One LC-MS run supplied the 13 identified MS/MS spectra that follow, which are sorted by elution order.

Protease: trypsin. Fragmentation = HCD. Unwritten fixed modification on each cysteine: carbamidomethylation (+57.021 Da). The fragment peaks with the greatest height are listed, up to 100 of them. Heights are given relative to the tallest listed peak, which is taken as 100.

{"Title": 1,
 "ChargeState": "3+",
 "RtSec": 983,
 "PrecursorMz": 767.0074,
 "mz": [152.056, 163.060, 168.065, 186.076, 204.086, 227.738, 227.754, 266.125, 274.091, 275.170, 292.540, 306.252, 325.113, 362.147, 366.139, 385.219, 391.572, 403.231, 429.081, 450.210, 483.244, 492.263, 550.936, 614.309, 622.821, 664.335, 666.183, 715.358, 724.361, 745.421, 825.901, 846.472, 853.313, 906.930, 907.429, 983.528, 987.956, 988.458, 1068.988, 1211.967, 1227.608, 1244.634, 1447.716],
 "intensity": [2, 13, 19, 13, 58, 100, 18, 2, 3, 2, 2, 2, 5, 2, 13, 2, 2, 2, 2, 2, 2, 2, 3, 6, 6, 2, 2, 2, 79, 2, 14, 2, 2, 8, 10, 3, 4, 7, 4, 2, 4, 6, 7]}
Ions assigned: 275.170 y2 +QK; 403.231 y3 +Q; 745.421 y6 +QTI; 846.472 y7 +T; 983.528 y8 +H; 492.263 y8++; 385.219 y3-H2O; 168.065 HexNAc-2H2O; 186.076 HexNAc-H2O; 204.086 HexNAc; 366.139 HexHexNAc; 483.244 Y1+++; 550.936 Y2+++; 622.821 Y0++; 724.361 Y1++; 825.901 Y2++; 906.930 Y3++; 987.956 Y4++; 1068.988 Y5++; 1244.634 Y0; 1447.716 Y1; 907.429 Y3++ M+1; 988.458 Y4++ M+1
Candidate peptides:
* FN[Glycan:HexNAc2Hex4]HTQTIQQK (fairly confident)
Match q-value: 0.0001 | Order not fixed by the main ion series: F1-N2, Q5-I7, Q9-K10

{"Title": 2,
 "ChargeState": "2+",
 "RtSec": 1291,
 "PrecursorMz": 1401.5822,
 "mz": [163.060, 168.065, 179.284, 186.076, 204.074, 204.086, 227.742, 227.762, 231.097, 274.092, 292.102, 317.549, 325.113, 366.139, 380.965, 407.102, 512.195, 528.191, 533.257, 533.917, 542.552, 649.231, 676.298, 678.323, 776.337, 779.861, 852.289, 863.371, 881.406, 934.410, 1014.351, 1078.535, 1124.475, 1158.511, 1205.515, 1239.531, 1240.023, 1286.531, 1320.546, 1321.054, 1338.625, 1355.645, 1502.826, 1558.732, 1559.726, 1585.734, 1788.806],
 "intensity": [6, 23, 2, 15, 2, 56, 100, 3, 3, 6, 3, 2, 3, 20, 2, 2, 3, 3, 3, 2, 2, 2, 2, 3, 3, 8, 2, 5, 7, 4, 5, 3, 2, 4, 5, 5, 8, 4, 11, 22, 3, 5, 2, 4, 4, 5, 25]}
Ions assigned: 533.257 y4; 776.337 y7 +AGD; 863.371 y8 +S; 934.410 y9 +A; 1355.645 y13; 678.323 y13++; 231.097 b2 +TE; 1338.625 y13-NH3; 168.065 HexNAc-2H2O; 186.076 HexNAc-H2O; 204.086 HexNAc; 366.139 HexHexNAc; 528.191 Hex2HexNAc; 1158.511 Y4++; 1239.531 Y5++; 1585.734 Y0; 1788.806 Y1; 1240.023 Y5++ M+1
Candidate peptides:
* TEPPLNASAGDQEEK, glycosylated (about 1216 Da of glycan, composition uncertain) (fairly confident)

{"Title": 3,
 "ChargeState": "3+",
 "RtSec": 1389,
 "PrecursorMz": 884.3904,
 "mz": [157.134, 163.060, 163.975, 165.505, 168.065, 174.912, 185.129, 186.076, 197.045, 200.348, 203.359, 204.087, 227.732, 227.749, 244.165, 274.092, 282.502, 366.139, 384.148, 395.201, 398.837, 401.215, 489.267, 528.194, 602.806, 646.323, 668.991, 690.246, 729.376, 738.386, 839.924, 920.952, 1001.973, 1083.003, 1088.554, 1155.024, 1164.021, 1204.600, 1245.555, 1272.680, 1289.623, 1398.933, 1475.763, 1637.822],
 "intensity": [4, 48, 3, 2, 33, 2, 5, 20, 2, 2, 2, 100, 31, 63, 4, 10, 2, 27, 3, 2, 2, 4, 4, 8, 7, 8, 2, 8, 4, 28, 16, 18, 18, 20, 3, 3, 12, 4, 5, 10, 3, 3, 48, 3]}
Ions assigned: 244.165 y2 +PK; 489.267 y5 +SSA; 1088.554 y11; 185.129 b2 +AL; 157.134 a2; 168.065 HexNAc-2H2O; 186.076 HexNAc-H2O; 204.087 HexNAc; 366.139 HexHexNAc; 528.194 Hex2HexNAc; 738.386 Y1++; 839.924 Y2++; 920.952 Y3++; 1001.973 Y4++; 1083.003 Y5++; 1272.680 Y0; 1475.763 Y1
Candidate peptides:
* ALSPN[Glycan:HexNAc2Hex6]STISSAPK (fairly confident)
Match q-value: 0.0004 | Order not fixed by the main ion series: A1-L2, S3-I8, S9-A11, P12-K13

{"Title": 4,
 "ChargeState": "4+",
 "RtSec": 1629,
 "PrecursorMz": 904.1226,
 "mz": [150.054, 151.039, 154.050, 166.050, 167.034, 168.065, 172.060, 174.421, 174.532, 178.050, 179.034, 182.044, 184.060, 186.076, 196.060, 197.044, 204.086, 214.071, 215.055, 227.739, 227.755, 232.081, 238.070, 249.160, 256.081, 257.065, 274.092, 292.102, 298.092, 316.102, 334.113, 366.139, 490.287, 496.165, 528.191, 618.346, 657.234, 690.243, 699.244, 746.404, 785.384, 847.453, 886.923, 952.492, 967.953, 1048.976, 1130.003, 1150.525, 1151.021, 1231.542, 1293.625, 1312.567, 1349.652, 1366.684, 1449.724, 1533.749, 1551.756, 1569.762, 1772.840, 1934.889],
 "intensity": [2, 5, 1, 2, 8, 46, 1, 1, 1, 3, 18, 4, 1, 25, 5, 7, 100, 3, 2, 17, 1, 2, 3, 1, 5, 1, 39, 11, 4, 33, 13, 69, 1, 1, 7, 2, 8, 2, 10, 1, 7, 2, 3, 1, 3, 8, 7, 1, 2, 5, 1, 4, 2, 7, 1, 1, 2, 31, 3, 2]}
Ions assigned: 490.287 y4; 618.346 y5 +Q; 746.404 y6 +Q; 847.453 y7 +T; 249.160 a2; 168.065 HexNAc-2H2O; 186.076 HexNAc-H2O; 204.086 HexNAc; 274.092 NeuAc-H2O; 292.102 NeuAc; 366.139 HexHexNAc; 528.191 Hex2HexNAc; 657.234 HexHexNAcNeuAc; 785.384 Y1++; 886.923 Y2++; 967.953 Y3++; 1048.976 Y4++; 1130.003 Y5++; 1366.684 Y0; 1569.762 Y1; 1772.840 Y2; 1934.889 Y3
Candidate peptides:
* YLN[Glycan:HexNAc5Hex4NeuAc2]ETQQLTEK selected as M+1 (fairly confident)
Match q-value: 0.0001 | Order not fixed by the main ion series: Y1-E4, L8-K11

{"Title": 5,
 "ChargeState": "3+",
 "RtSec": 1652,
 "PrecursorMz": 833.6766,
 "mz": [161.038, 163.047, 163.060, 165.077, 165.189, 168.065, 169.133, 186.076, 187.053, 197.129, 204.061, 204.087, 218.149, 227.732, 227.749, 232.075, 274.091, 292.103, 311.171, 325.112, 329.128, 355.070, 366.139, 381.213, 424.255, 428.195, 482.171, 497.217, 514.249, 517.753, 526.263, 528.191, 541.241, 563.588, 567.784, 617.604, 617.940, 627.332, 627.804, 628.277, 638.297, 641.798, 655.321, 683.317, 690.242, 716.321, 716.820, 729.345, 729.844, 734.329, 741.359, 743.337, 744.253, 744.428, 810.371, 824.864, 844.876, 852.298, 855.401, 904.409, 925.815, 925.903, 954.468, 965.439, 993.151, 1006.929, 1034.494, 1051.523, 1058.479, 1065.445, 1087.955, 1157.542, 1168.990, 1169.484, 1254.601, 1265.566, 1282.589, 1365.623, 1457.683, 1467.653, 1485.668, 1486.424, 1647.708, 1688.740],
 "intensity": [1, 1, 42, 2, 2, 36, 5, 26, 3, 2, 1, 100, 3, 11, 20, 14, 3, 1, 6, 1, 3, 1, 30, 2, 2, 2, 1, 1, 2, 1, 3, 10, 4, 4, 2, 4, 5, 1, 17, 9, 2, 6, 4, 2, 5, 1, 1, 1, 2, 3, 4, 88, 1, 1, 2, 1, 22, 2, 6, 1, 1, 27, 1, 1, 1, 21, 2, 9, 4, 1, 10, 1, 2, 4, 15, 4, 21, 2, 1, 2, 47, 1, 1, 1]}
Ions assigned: 218.149 y2 +AK; 381.213 y3 +Y; 541.241 y4 +C; 628.277 y5 +S; 741.359 y6 +I; 855.401 y7 +N; 954.468 y8 +V; 1051.523 y9 +P; 526.263 y9++; 232.075 b2 +CA; 329.128 b3 +P; 428.195 b4 +V; 655.321 b6 +NI; 1065.445 b9 +SCY; 1034.494 y9-NH3; 517.753 y9-NH3++; 638.297 b6-NH3; 168.065 HexNAc-2H2O; 186.076 HexNAc-H2O; 204.087 HexNAc; 366.139 HexHexNAc; 528.191 Hex2HexNAc; 563.588 Y2+++; 617.604 Y3+++; 641.798 Y0++; 743.337 Y1++; 844.876 Y2++; 925.903 Y3++; 1006.929 Y4++; 1087.955 Y5++; 1282.589 Y0; 1485.668 Y1; 1688.740 Y2; 169.133 internal PV-CO; 197.129 internal PV; 311.171 internal PVN; 424.255 internal PVNI; 482.171 internal SCYA; 617.940 Y3+++ M+1
Candidate peptides:
* CAPVNISCYAK carrying about 1216 Da of N-glycan of unsettled composition (fairly confident)

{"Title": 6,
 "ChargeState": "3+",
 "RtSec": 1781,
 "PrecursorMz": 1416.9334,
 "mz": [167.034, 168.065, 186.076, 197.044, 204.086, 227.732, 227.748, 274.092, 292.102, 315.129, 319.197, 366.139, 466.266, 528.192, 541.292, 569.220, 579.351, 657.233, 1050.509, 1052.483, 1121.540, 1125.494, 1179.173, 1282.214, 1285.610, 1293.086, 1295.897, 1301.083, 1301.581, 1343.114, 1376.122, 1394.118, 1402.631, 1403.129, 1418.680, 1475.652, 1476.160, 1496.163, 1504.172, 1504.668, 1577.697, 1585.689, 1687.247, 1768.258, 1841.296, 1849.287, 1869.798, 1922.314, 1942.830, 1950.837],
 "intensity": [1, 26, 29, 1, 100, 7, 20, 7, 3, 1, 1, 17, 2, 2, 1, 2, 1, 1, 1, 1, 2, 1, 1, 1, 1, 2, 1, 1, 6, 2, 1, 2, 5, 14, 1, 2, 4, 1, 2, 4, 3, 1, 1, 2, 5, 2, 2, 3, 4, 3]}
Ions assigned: 319.197 y3 +ATK; 466.266 y4 +F; 579.351 y5 +L; 1050.509 y9; 1121.540 y10 +A; 541.292 b5; 168.065 HexNAc-2H2O; 186.076 HexNAc-H2O; 204.086 HexNAc; 366.139 HexHexNAc; 528.192 Hex2HexNAc; 1301.083 Y0++; 1402.631 Y1++; 1475.652 Y1+Fuc++; 1504.172 Y2++; 315.129 internal DQA; 1403.129 Y1++ M+1; 1476.160 Y1+Fuc++ M+1; 1504.668 Y2++ M+1
Candidate peptides:
* ILDQACGTDNQTYASSCHLFATK with an N-glycan of about 1648 Da, composition not settled (fairly confident)

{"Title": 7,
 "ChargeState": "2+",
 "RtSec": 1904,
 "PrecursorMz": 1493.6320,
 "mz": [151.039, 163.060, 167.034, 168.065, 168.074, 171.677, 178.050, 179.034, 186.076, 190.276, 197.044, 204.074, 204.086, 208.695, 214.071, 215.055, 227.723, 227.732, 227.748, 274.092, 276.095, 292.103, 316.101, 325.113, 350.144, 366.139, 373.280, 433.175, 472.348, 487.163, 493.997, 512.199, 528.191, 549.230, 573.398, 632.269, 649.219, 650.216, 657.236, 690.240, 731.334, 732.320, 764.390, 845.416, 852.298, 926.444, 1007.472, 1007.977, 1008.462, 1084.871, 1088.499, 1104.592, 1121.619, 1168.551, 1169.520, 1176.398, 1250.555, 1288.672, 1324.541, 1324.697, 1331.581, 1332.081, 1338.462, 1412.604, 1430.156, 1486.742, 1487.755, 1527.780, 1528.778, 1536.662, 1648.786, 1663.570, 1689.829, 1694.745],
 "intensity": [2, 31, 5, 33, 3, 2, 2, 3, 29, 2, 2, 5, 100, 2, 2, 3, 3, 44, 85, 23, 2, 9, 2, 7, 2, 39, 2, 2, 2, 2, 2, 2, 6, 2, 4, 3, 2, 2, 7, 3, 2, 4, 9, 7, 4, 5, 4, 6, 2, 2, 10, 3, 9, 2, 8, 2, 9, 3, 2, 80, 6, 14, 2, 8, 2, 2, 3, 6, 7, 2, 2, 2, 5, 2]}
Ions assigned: 373.280 y3 +LIK; 472.348 y4 +V; 573.398 y5 +T; 549.230 b5; 632.269 b6-H2O; 731.334 b7-H2O; 732.320 b7-NH3; 845.416 b8-NH3; 168.065 HexNAc-2H2O; 186.076 HexNAc-H2O; 204.086 HexNAc; 366.139 HexHexNAc; 528.191 Hex2HexNAc; 764.390 Y2++; 926.444 Y4++; 1007.472 Y5++; 1121.619 Y0; 1324.697 Y1; 1527.780 Y2; 1689.829 Y3; 1007.977 Y5++ M+1; 1528.778 Y2 M+1
Candidate peptides:
* SAENFTVLIK with an N-glycan of about 1865 Da, composition not settled (fairly confident)

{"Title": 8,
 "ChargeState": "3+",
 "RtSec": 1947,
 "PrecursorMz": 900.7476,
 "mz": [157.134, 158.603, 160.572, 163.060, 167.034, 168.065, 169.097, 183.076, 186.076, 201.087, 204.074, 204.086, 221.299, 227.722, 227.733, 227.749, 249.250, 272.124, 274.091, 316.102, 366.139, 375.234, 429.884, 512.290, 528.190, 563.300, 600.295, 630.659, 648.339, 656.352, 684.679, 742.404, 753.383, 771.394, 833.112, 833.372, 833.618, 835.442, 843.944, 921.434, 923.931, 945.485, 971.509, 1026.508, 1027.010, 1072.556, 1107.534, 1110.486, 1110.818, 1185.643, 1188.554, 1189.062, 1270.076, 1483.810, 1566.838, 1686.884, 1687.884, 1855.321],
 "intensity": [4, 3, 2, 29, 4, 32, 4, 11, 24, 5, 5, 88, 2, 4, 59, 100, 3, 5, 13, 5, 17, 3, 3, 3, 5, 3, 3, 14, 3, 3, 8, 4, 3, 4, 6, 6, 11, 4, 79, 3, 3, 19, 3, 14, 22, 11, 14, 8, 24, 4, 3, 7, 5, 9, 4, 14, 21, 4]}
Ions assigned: 375.234 y3 +SLR; 512.290 y4 +H; 771.394 y6 +QM; 971.509 y8 +SL; 1072.556 y9 +T; 1185.643 y10 +I; 753.383 y6-H2O; 157.134 a2; 168.065 HexNAc-2H2O; 186.076 HexNAc-H2O; 204.086 HexNAc; 366.139 HexHexNAc; 528.190 Hex2HexNAc; 630.659 Y2+++; 684.679 Y3+++; 742.404 Y0++; 843.944 Y1++; 945.485 Y2++; 1026.508 Y3++; 1107.534 Y4++; 1188.554 Y5++; 1483.810 Y0; 1686.884 Y1; 1027.010 Y3++ M+1; 1189.062 Y5++ M+1; 1687.884 Y1 M+1
Candidate peptides:
* ALN[Glycan:HexNAc2Hex5]ITSLQMHSLR (fairly confident)
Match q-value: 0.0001 | Order not fixed by the main ion series: A1-N3, S6-L7, Q8-M9, S11-R13

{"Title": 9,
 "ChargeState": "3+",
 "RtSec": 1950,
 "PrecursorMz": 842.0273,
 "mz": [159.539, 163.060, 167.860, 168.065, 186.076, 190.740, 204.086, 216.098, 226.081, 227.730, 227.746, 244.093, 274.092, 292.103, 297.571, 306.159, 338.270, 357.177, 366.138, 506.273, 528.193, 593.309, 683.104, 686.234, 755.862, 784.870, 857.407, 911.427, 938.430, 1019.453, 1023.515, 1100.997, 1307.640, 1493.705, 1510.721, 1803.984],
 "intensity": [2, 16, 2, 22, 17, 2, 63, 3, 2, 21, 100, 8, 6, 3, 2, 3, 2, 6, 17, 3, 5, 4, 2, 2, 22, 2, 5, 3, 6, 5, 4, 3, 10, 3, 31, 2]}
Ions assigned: 306.159 y2 +MR; 506.273 y4 +SL; 593.309 y5 +S; 244.093 b2 +NE; 357.177 b3 +L; 226.081 b2-H2O; 216.098 a2; 168.065 HexNAc-2H2O; 186.076 HexNAc-H2O; 204.086 HexNAc; 366.138 HexHexNAc; 528.193 Hex2HexNAc; 755.862 Y1++; 857.407 Y2++; 938.430 Y3++; 1019.453 Y4++; 1307.640 Y0; 1510.721 Y1
Candidate peptides:
* NELMLNSSLMR plus an N-glycan near 1216 Da; its composition is open (fairly confident)

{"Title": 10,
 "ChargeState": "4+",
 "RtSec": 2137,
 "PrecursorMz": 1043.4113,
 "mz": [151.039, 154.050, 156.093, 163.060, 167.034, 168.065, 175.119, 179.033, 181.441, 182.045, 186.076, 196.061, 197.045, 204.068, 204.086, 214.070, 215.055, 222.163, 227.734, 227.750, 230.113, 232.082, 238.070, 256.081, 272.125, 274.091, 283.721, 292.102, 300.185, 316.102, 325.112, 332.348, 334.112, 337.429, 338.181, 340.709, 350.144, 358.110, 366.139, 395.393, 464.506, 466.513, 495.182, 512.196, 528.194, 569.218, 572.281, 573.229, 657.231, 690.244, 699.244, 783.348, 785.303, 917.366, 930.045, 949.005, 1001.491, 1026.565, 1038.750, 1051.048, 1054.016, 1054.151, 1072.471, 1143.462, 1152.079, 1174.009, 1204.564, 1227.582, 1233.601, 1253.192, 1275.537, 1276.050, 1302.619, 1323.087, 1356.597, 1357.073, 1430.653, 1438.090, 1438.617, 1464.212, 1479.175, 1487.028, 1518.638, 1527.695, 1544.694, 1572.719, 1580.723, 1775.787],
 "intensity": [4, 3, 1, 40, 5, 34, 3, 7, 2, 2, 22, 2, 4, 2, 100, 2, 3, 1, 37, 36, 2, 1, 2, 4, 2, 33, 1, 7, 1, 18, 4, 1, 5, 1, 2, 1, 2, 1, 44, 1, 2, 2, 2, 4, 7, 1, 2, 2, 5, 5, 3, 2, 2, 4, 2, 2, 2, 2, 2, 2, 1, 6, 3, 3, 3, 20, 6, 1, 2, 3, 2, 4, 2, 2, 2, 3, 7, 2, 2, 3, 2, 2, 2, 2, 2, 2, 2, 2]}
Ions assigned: 175.119 y1 +R; 338.181 y2 +Y; 572.281 y4 +SF; 1001.491 y8; 1227.582 y10 +PE; 272.125 b3 +AAE; 573.229 b5 +DW; 917.366 b8 +TEN; 1143.462 b10 +PE; 785.303 b7-H2O; 168.065 HexNAc-2H2O; 186.076 HexNAc-H2O; 204.086 HexNAc; 366.139 HexHexNAc; 528.194 Hex2HexNAc; 1072.471 Y0++; 1174.009 Y1++; 1275.537 Y2++; 1356.597 Y3++; 1518.638 Y5++
Candidate peptides:
* AAEDWTENPEPFNASFYR, glycosylated (about 2027 Da of glycan, composition uncertain) (fairly confident)

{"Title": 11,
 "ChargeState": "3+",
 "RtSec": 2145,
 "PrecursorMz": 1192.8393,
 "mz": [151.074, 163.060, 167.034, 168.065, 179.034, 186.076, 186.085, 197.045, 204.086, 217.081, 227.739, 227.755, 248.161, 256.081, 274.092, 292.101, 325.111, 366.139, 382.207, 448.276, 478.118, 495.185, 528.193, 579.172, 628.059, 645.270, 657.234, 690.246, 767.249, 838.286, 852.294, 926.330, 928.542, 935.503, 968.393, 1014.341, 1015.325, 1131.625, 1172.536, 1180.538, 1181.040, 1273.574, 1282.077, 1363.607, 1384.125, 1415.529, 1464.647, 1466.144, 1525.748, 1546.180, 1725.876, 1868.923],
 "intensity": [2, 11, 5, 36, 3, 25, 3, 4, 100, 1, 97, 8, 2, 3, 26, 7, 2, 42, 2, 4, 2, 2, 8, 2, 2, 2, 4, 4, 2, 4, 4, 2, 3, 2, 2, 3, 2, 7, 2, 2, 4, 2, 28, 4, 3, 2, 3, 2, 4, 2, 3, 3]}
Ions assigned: 248.161 y2 +TK; 448.276 y4 +SL; 928.542 y9; 1868.923 y18; 217.081 b2 +TD; 579.172 b5 +CDS; 767.249 b7 +ST; 838.286 b8 +A; 168.065 HexNAc-2H2O; 186.076 HexNAc-H2O; 204.086 HexNAc; 366.139 HexHexNAc; 528.193 Hex2HexNAc; 1180.538 Y0++; 1282.077 Y1++; 1464.647 Y3++; 186.085 internal AN; 382.207 internal PVAN; 1181.040 Y0++ M+1
Candidate peptides:
* TDCDSSTASLCSFPVANVSLTK plus an N-glycan near 1216 Da; its composition is open (fairly confident)

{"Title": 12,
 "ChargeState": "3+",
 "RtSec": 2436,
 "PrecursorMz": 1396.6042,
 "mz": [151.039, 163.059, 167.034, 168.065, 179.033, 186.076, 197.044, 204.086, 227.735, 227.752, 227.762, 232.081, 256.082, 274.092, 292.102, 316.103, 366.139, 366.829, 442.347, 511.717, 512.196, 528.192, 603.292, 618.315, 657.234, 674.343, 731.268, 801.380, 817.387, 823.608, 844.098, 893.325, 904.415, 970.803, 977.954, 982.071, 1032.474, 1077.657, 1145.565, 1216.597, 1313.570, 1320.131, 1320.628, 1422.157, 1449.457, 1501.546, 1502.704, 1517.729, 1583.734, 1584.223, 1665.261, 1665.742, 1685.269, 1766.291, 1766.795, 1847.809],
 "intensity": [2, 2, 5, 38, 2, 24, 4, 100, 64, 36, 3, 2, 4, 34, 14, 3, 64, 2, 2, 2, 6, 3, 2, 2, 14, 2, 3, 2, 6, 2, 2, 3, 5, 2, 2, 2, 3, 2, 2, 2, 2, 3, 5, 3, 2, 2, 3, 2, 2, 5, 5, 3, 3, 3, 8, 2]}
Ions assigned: 817.387 y7; 904.415 y8 +S; 1032.474 y9 +Q; 1145.565 y10 +L; 1216.597 y11 +A; 1517.729 y14 +TAE; 168.065 HexNAc-2H2O; 186.076 HexNAc-H2O; 204.086 HexNAc; 274.092 NeuAc-H2O; 292.102 NeuAc; 366.139 HexHexNAc; 528.192 Hex2HexNAc; 657.234 HexHexNAcNeuAc; 1320.131 Y1++; 1502.704 Y3++; 1583.734 Y4++; 1320.628 Y1++ M+1; 1584.223 Y4++ M+1
Candidate peptides:
* SLGEVNFTATAEALQSPELCGNK, glycosylated (about 1752 Da of glycan, composition uncertain) (fairly confident)

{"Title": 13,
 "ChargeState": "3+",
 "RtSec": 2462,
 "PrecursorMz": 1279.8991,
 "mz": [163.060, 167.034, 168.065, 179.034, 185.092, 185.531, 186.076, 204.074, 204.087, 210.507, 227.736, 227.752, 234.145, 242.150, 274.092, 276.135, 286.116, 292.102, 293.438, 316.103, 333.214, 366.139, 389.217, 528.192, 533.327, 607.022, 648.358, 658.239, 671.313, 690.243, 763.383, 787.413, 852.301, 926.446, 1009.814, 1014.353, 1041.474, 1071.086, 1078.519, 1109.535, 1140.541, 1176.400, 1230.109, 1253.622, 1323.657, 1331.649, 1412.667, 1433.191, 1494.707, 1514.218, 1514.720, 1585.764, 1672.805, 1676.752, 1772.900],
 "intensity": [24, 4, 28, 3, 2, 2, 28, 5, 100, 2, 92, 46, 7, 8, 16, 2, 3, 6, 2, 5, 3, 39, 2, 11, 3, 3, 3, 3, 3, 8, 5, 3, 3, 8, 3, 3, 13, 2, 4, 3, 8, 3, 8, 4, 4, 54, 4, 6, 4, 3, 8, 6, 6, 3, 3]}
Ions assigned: 234.145 y2 +SK; 333.214 y3 +V; 533.327 y5 +SL; 648.358 y6 +D; 763.383 y7 +D; 926.446 y8 +Y; 1041.474 y9 +D; 1140.541 y10 +V; 1253.622 y11 +I; 1585.764 y14 +GFQ; 1672.805 y15 +S; 1109.535 y21++; 242.150 b2 +IQ; 389.217 b3 +F; 787.413 b8; 1078.519 b11 +SGF; 671.313 b7-NH3; 168.065 HexNAc-2H2O; 186.076 HexNAc-H2O; 204.087 HexNAc; 366.139 HexHexNAc; 528.192 Hex2HexNAc; 1009.814 Y3+++; 1230.109 Y0++; 1331.649 Y1++; 1433.191 Y2++; 1514.218 Y3++; 276.135 internal QF; 1514.720 Y3++ M+1
Candidate peptides:
* IQFGGANVSGFQIVDYDDSLVSK plus an N-glycan near 1378 Da; its composition is open (fairly confident)